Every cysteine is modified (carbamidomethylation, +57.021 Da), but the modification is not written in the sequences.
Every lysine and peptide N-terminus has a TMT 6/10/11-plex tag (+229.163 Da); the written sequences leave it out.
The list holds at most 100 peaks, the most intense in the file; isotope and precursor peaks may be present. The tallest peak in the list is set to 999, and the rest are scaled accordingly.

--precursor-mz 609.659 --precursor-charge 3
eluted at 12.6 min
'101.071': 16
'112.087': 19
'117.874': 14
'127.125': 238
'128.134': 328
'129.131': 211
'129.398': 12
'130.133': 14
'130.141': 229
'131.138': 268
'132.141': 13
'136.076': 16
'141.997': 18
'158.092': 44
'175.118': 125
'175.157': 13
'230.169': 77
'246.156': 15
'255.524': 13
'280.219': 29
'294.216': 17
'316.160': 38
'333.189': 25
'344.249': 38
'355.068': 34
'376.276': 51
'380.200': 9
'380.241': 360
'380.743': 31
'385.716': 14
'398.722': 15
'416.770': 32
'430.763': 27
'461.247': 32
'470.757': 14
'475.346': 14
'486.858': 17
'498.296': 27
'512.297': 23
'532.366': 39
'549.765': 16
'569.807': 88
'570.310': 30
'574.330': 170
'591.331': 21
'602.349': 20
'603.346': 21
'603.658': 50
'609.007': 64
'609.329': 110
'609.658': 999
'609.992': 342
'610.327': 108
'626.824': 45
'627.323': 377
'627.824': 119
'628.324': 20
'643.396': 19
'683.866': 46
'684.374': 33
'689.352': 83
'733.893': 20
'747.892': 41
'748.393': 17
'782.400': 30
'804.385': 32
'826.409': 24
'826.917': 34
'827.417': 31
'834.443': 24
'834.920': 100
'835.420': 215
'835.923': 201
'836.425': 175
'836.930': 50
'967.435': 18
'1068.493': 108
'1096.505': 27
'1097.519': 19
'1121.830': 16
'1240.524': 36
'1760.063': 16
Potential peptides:
1. KGDTYDDIQSAR - very high
Mods: only the fixed ones | Molecular formula: C72[13C]8H129N19[15N]2O27 | Calculated mass: 1825.9576 Da | Measured neutral mass: 1825.955 Da | Order not shown by the fragments: G2-D3
Ion assignments:
* 101.071 = imm Q
* 112.087 = imm R-NH3
* 127.125 = tag reporter
* 128.134 = tag reporter
* 129.131 = tag reporter
* 130.133 = tag reporter
* 130.141 = tag reporter
* 131.138 = tag reporter
* 132.141 = tag reporter iso1
* 136.076 = imm Y
* 158.092 = y1-NH3
* 175.118 = y1
* 230.169 = tag ion
* 246.156 = y2
* 294.216 = b1^2+
* 316.160 = y3-NH3
* 333.189 = y3
* 380.241 = b3^2+
* 380.743 = b3^2+ iso1
* 430.763 = b4^2+
* 461.247 = y4
* 512.297 = b5^2+
* 569.807 = b6^2+
* 570.310 = b6^2+ iso1
* 574.330 = y5
* 603.658 = prec-H2O^3+
* 609.658 = prec^3+
* 609.992 = prec^3+ iso1
* 610.327 = prec^3+ iso2
* 627.323 = b7^2+
* 627.824 = b7^2+ iso1
* 628.324 = b7^2+ iso2
* 683.866 = b8^2+
* 684.374 = b8^2+ iso1
* 689.352 = y6
* 747.892 = b9^2+
* 748.393 = b9^2+ iso1
* 782.400 = b10-H2O^2+
* 804.385 = y7
* 826.917 = b11^2+
* 827.417 = b11^2+ iso1
* 967.435 = y8
* 1068.493 = y9
* 1240.524 = y11

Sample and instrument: Sample origin: Gallus gallus. Conditions of this sample: strain: specific-pathogen-free chicken; material: bursa of Fabricius; fraction: 5. Digestion was done with trypsin. Instrument: Q Exactive Plus (fragmentation by HCD).